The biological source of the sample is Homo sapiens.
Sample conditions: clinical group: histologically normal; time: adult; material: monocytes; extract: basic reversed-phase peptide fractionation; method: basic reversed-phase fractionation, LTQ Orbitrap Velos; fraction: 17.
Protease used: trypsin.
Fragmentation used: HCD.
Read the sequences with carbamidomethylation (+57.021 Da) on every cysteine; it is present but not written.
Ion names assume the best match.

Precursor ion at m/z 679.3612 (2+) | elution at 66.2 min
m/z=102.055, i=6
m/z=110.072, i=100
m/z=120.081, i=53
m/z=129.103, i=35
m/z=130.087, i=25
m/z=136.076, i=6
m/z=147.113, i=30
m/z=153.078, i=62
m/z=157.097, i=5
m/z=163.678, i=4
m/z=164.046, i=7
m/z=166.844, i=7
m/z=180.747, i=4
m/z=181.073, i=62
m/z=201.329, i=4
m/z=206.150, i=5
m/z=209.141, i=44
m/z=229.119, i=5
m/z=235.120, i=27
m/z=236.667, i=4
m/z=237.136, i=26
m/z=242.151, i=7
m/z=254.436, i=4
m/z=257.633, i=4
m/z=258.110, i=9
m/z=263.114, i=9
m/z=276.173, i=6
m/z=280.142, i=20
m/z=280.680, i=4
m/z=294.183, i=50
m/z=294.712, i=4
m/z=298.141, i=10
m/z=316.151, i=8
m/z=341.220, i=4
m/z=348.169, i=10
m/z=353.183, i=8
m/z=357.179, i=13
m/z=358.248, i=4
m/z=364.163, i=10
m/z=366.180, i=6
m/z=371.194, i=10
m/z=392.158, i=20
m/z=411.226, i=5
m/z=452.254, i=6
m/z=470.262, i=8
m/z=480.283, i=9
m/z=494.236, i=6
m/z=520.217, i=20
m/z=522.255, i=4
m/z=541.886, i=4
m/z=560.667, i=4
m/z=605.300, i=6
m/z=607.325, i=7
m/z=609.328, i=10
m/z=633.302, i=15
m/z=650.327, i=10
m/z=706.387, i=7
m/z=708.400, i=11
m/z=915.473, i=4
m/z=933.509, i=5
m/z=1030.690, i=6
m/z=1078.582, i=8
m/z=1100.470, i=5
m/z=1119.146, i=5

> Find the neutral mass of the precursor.
With 1.00728 as the proton mass, (m/z − 1.00728) × 2 = 1356.708 Da.

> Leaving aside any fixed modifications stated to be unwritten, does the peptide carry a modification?
Yes, as follows: carbamylation on the N-terminus.

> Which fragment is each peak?
147.113 [y1 +K], 294.183 [y2 +F], 480.283 [y4 +SV], 609.328 [y5 +E], 708.400 [y6 +V], 1078.582 [y9 +EQL], 181.073 [b1 +[+43.0058]-H], 280.142 [b2 +V], 650.327 [b5 +EQL], 129.103 [y1-H2O], 130.087 [y1-NH3], 276.173 [y2-H2O], 520.217 [b4-NH3], 633.302 [b5-NH3], 153.078 [a1], 229.119 [int(VE)], 242.151 [int(QL)], 258.110 [int(EQ)], 298.141 [int(VES-H2O)], 316.151 [int(VES)], 341.220 [int(QLV)], 353.183 [int(EQL-H2O)], 357.179 [int(VEQ)], 371.194 [int(EQL)], 470.262 [int(VEQL)], 102.055 [E immonium], 110.072 [H immonium], 120.081 [F immonium]

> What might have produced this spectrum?
  [+43.0058]-HVEQLVESVFK (prob. 99%)

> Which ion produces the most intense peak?
Ion H immonium is the peak at m/z 110.072: the immonium ion of histidine.

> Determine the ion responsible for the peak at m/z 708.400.
The ion y6 accounts for m/z 708.400: the last 6 residues (VESVFK), charge 1+.